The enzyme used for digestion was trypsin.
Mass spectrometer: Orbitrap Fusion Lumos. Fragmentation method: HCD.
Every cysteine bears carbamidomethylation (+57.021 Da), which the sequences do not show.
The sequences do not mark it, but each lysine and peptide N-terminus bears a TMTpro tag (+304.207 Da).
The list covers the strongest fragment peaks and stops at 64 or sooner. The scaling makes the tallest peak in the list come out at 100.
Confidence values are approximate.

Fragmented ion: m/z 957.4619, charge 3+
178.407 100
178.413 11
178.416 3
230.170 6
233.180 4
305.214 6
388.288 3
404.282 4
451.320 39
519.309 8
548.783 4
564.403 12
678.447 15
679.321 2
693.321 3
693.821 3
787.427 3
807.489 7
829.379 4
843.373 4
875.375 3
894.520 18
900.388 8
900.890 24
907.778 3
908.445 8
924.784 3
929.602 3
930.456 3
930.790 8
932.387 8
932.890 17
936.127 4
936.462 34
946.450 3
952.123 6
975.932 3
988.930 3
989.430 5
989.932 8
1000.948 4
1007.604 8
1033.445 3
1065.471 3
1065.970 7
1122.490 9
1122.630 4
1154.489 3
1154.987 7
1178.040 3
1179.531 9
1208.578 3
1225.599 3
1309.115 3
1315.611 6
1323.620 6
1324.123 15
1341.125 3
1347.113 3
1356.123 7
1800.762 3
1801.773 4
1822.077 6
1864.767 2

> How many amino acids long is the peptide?
The peptide has 18 residues.

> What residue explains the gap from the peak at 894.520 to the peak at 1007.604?
gap=113.084; residue=leucine or isoleucine (L/I); residue mass=113.084

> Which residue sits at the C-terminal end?
K, lysine.

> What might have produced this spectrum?
VDREYEECM(ox)SEDLSENIK [very high]

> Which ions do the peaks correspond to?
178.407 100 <n/a>
178.413 11 <n/a>
178.416 3 <n/a>
230.170 6 <n/a>
233.180 4 <n/a>
305.214 6 <intact tag>
388.288 3 <n/a>
404.282 4 <b1+>
451.320 39 <y1+>
519.309 8 <b2+>
548.783 4 <b6++>
564.403 12 <y2+>
678.447 15 <y3+>
679.321 2 <n/a>
693.321 3 <b8++>
693.821 3 <b8++ iso1>
787.427 3 <b4-NH3+>
807.489 7 <y4+>
829.379 4 <n/a>
843.373 4 <n/a>
875.375 3 <n/a>
894.520 18 <y5+>
900.388 8 <n/a>
900.890 24 <n/a>
907.778 3 <n/a>
908.445 8 <n/a>
924.784 3 <n/a>
929.602 3 <n/a>
930.456 3 <n/a>
930.790 8 <n/a>
932.387 8 <b12++>
932.890 17 <b12++ iso1>
936.127 4 <prec-CH4SO+++>
936.462 34 <n/a>
946.450 3 <n/a>
952.123 6 <n/a>
975.932 3 <n/a>
988.930 3 <b13++>
989.430 5 <b13++ iso1>
989.932 8 <b13++ iso2>
1000.948 4 <n/a>
1007.604 8 <y6+>
1033.445 3 <n/a>
1065.471 3 <n/a>
1065.970 7 <n/a>
1122.490 9 <n/a>
1122.630 4 <y7+>
1154.489 3 <n/a>
1154.987 7 <n/a>
1178.040 3 <n/a>
1179.531 9 <n/a>
1208.578 3 <b7-NH3+>
1225.599 3 <b7+>
1309.115 3 <n/a>
1315.611 6 <n/a>
1323.620 6 <n/a>
1324.123 15 <n/a>
1341.125 3 <n/a>
1347.113 3 <n/a>
1356.123 7 <n/a>
1800.762 3 <n/a>
1801.773 4 <n/a>
1822.077 6 <n/a>
1864.767 2 <n/a>

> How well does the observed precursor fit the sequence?
theoretical_mz=957.4608; error=+1.1 ppm.